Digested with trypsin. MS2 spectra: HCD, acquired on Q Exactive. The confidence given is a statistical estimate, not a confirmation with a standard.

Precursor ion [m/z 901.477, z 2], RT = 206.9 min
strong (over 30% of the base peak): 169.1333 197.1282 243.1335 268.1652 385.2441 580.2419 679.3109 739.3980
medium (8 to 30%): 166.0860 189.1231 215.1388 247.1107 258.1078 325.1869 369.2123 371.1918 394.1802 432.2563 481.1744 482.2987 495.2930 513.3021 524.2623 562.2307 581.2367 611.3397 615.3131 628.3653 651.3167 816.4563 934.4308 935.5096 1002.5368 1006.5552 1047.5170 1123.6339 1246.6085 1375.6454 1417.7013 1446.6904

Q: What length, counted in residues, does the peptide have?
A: Number of residues: 17.

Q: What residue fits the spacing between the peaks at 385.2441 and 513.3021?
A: The gap amounts to 128.0580; the matching residue is glutamine (Q) at residue mass 128.0586.

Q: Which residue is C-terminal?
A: Valine (V).

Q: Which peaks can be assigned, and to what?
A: 189.1231 y_2 +AV, 385.2441 y_4 +PV, 513.3021 y_5 +Q, 1123.6339 y_11, 247.1107 b_2 +VM[+15.9949], 394.1802 b_3 +F, 580.2419 b_5 +AD, 679.3109 b_6 +V, 934.4308 b_9 +PTG, 1047.5170 b_10 +I, 1417.7013 b_13 +IEQ, 562.2307 b_5-H2O, 615.3131 b_6-CH4SO, 651.3167 a_6, 268.1652 internal PVA, 325.1869 internal QPV, 369.2123 internal PTGI, 371.1918 internal IEQ, 481.1744 internal M[+15.9949]FAD, 482.2987 internal PTGII, 611.3397 internal PTGIIE

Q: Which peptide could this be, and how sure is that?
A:
#1 VM[+15.9949]FADVPTGIIEQPVAV [confident]

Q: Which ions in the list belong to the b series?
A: b2, b3, b5, b6, b9, b10 and b13.

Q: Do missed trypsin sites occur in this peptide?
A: There are none.

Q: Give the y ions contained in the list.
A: y2, y4, y5 and y11.